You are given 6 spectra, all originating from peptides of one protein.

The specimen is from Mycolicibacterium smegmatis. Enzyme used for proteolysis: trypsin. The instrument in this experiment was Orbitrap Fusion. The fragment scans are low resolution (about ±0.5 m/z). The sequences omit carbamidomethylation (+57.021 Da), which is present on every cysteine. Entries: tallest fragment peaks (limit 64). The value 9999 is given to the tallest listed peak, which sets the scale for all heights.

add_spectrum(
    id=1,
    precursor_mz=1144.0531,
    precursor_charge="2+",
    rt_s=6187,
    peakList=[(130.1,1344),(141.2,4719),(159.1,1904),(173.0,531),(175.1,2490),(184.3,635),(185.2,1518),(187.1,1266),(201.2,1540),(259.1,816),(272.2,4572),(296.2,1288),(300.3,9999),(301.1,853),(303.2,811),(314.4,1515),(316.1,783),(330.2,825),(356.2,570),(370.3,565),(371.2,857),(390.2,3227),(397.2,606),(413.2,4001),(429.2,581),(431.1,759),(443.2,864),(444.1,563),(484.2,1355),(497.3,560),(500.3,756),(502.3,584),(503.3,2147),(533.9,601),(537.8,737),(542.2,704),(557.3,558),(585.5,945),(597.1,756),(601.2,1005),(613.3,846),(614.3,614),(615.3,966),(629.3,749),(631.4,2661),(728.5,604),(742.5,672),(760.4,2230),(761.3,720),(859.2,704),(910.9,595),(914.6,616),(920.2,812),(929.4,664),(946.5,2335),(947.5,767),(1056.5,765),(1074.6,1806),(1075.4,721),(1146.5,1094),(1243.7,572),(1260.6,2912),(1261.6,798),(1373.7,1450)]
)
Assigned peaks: 175.1 is y1 +R | 303.2 is y2 +Q | 390.2 is y3 +S | 503.3 is y4 +L | 631.4 is y5 +Q | 760.4 is y6 +E | 946.5 is y7 +W | 1074.6 is y8 +Q | 1260.6 is y10 +DA | 1373.7 is y11 +I | 300.3 is b2 +LW | 413.2 is b3 +L | 484.2 is b4 +A | 613.3 is b5 +E | 914.6 is b8 +EGD | 929.4 is y7-NH3 | 1056.5 is y8-H2O | 1243.7 is y10-NH3 | 272.2 is a2 | 585.5 is a5 | 159.1 is imm W | 761.3 is y6 isotope | 947.5 is y7 isotope | 1075.4 is y8 isotope | 1261.6 is y10 isotope
Ranking:
1. LWLAEEGDIDAQWEQLSQR - secure, 99%

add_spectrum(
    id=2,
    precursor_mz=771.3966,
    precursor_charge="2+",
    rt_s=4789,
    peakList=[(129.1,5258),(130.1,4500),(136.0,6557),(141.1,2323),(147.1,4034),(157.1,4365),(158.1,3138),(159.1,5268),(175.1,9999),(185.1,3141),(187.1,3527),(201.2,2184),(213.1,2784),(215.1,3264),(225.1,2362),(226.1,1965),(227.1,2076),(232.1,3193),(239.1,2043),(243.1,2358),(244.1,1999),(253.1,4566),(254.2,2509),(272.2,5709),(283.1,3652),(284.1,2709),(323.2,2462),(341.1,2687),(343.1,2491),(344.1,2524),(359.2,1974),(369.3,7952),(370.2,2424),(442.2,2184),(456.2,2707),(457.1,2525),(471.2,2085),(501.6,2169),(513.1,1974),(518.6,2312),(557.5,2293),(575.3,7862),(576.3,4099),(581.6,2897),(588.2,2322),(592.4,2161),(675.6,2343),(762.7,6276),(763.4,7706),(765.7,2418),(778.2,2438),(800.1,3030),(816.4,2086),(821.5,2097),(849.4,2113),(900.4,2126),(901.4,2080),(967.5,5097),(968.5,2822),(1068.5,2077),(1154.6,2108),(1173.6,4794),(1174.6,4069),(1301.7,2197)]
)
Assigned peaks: 175.1 is y1 +R | 575.3 is y4 +ITW | 1173.6 is y9 | 254.2 is b2 +RP | 369.3 is b3 +D | 456.2 is b4 +S | 967.5 is b8 | 157.1 is y1-H2O | 343.1 is y2-H2O | 344.1 is y2-NH3 | 1068.5 is y8-H2O | 129.1 is a1 | 341.1 is a3 | 762.7 is precursor-H2O²⁺ | 159.1 is imm W | 370.2 is b3 isotope | 968.5 is b8 isotope | 1174.6 is y9 isotope
Ranking:
1. RPDSPWLDITWR - secure, 99%

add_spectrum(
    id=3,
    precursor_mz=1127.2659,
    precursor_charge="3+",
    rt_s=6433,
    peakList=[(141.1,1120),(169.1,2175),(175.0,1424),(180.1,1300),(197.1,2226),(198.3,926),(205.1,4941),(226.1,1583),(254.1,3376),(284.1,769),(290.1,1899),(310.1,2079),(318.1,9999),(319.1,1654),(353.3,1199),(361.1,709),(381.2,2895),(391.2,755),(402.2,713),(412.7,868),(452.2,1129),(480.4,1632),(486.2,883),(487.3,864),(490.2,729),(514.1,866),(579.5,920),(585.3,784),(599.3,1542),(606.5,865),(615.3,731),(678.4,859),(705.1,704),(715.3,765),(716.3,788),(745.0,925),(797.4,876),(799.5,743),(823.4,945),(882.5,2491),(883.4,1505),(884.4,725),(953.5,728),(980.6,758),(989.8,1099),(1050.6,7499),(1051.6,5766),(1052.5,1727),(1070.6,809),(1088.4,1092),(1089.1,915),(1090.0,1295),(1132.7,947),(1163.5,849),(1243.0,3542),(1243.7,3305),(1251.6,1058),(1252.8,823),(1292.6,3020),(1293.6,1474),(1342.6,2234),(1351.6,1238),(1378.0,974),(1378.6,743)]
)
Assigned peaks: 175.0 is y1 +R | 615.3 is y7 | 882.5 is y10 +PGL | 1050.6 is y12 +PA | 1351.6 is y15 +TSI | 745.0 is y16²⁺ +H | 823.4 is y18²⁺ +GV | 1132.7 is y24²⁺ | 1243.0 is y26²⁺ +GY | 1292.6 is y27²⁺ +V | 205.1 is b2 +M[+15.9949]G | 318.1 is b3 +L | 514.1 is b5 +PV | 797.4 is b8 +LAV | 980.6 is y21-H2O²⁺ | 290.1 is a3 | 486.2 is a5 | 599.3 is a6 | 883.4 is y10 isotope | 1051.6 is y12 isotope
Ranking:
1. M[+15.9949]GLPVLAVVGYAQSFADGVHTSIPAPGLGALGAAR - secure, 98%

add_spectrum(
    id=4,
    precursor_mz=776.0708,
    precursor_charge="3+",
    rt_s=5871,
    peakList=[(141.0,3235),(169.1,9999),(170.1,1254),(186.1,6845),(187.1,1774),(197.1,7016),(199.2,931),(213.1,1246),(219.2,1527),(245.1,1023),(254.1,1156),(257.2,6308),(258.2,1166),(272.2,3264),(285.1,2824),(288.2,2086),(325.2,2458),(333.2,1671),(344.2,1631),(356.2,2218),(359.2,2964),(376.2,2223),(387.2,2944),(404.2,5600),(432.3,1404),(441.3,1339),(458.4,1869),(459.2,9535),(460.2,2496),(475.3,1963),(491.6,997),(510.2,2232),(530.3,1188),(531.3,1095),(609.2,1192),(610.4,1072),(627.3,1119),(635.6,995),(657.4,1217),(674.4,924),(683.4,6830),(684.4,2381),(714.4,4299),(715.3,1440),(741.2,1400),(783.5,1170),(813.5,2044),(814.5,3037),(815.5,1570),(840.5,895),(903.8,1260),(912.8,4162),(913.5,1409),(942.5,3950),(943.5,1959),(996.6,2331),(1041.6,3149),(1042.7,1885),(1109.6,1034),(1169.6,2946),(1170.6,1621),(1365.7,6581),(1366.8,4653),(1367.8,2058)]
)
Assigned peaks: 272.2 is y2 +PR | 510.2 is y4 +HT | 657.4 is y5 +F | 714.4 is y6 +G | 813.5 is y7 +V | 942.5 is y8 +E | 1041.6 is y9 +V | 1169.6 is y10 +Q | 1365.7 is y12 +PV | 683.4 is y12²⁺ | 741.2 is y13²⁺ +D | 814.5 is y14²⁺ +F | 912.8 is y16²⁺ +PV | 186.1 is b3 +GGA | 285.1 is b4 +V | 432.3 is b5 +F | 530.3 is b11²⁺ | 254.1 is y2-H2O | 356.2 is y3-NH3 | 674.4 is y12-H2O²⁺ | 257.2 is a4 | 404.2 is a5 | 475.3 is a6 | 715.3 is y6 isotope | 1042.7 is y9 isotope | 1170.6 is y10 isotope | 1366.8 is y12 isotope
Ranking:
1. GGAVFAPVFDPVQVEVGFHTPR - secure, 99%

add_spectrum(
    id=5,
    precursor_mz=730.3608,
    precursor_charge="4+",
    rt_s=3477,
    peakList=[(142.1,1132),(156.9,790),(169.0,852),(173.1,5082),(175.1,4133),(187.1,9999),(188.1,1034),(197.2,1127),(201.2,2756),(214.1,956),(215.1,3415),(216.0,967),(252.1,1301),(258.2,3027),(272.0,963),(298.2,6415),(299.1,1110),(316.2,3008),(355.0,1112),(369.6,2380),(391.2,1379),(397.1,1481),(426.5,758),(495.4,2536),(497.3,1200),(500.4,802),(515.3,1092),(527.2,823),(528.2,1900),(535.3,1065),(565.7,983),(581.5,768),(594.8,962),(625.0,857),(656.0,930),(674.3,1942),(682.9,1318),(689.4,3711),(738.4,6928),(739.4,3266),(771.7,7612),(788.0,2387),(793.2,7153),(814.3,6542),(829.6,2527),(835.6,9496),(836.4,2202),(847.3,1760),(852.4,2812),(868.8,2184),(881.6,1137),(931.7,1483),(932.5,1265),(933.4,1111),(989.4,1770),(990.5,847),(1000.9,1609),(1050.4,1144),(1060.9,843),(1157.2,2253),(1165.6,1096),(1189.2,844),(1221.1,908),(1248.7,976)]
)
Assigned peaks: 175.1 is y1 +R | 391.2 is y3 +TD | 528.2 is y4 +H | 738.4 is y6 +PI | 852.4 is y7 +N | 426.5 is y7²⁺ | 989.4 is y8 +H | 495.4 is y8²⁺ | 581.5 is y10²⁺ +GD | 1248.7 is y11 +S | 625.0 is y11²⁺ | 674.3 is y12²⁺ +V | 881.6 is y16²⁺ | 215.1 is b2 +DV | 316.2 is b3 +T | 298.2 is b3-H2O | 397.1 is b4-H2O | 187.1 is a2 | 515.3 is a6 | 835.6 is y23³⁺ or b16²⁺ | 990.5 is y8 isotope
Ranking:
1. DVTVGAPVDM[+15.9949]RPFAVVSGDHNPIHTDR - secure, 99%

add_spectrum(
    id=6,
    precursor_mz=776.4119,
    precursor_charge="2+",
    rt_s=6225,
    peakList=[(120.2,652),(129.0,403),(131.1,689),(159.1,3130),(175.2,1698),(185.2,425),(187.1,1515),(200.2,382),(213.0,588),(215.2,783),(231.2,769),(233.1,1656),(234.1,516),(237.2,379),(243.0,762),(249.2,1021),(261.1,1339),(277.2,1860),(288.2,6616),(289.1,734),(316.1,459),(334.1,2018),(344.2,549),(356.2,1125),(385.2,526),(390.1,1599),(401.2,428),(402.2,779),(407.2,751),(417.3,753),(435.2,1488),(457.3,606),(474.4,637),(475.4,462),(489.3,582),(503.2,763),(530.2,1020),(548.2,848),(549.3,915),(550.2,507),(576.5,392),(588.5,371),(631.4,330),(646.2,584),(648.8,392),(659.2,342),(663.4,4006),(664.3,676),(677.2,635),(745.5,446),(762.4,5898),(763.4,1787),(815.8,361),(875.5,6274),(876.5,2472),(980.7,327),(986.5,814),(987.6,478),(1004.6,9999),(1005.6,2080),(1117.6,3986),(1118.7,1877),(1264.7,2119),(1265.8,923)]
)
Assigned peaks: 175.2 is y1 +R | 402.2 is y3 +NL | 549.3 is y4 +F | 663.4 is y5 +N | 762.4 is y6 +V | 875.5 is y7 +I | 1004.6 is y8 +E | 1117.6 is y9 +L | 1264.7 is y10 +F | 159.1 is b2 +TG | 435.2 is b4 +EF | 548.2 is b5 +L | 677.2 is b6 +E | 385.2 is y3-NH3 | 745.5 is y6-NH3 | 417.3 is b4-H2O | 530.2 is b5-H2O | 131.1 is a2 | 407.2 is a4 | 288.2 is b3 or y2 | 986.5 is b9-NH3 or y8-H2O | 120.2 is imm F | 664.3 is y5 isotope | 763.4 is y6 isotope | 876.5 is y7 isotope | 1005.6 is y8 isotope | 1118.7 is y9 isotope | 1265.8 is y10 isotope
Ranking:
1. TGEFLEIVNFNLR - secure, 99%

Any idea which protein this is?
Fatty acid synthase (MSMEI_4637, I7GCU8).